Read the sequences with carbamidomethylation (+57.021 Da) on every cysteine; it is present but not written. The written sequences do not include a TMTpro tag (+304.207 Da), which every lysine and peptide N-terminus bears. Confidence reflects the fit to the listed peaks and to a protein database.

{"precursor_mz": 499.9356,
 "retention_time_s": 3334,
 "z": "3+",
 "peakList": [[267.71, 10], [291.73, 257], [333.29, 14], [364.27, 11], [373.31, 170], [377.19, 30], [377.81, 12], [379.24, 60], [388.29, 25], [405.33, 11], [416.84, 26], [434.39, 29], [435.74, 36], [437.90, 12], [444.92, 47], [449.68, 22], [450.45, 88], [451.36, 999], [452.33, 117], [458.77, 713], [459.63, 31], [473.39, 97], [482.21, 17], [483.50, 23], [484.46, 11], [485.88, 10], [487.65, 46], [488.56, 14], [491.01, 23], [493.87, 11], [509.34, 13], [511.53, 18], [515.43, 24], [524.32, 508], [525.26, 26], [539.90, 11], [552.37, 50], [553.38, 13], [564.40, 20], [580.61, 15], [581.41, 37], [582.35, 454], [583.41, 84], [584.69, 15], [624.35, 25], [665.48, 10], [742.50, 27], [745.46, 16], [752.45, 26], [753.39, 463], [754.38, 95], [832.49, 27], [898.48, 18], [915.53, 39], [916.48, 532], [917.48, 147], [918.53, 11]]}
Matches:
1) GFDEYMK 0.95
Mods: only the fixed ones
Calculated mass: 1496.7830 Da
Mass error: +1.3 ppm
Explained intensity: 82%
Cleavages seen: 4 of 6
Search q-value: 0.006
Species: Homo sapiens
Precursor neutral mass: 1496.785 Da
Order not fixed by the main ion series: G1-D3
Assigned peaks: 291.73 y2++, 373.31 y3++, 377.19 b4++, 434.39 y1-NH3, 451.36 y1, 452.33 y1 isotope, 458.77 b5++, 515.43 b6-H2O++, 524.32 b6++, 582.35 y2, 583.41 y2 isotope, 624.35 b3, 753.39 b4, 754.38 b4 isotope, 916.48 b5, 917.48 b5 isotope

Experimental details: Sample: Homo sapiens. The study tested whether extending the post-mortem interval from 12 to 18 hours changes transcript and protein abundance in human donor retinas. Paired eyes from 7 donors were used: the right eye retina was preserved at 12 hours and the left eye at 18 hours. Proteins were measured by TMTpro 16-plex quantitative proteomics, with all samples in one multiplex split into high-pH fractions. The sample: material: retina (macular punch inferior to fovea); mixed in multiplex: post-mortem interval 12 h and 18 h, 7 donors; fraction: high pH fraction 27% acetonitrile. Protein cleavage by trypsin. Run on Orbitrap Eclipse, fragmented with CID. Fragment tolerance: 0.5 m/z.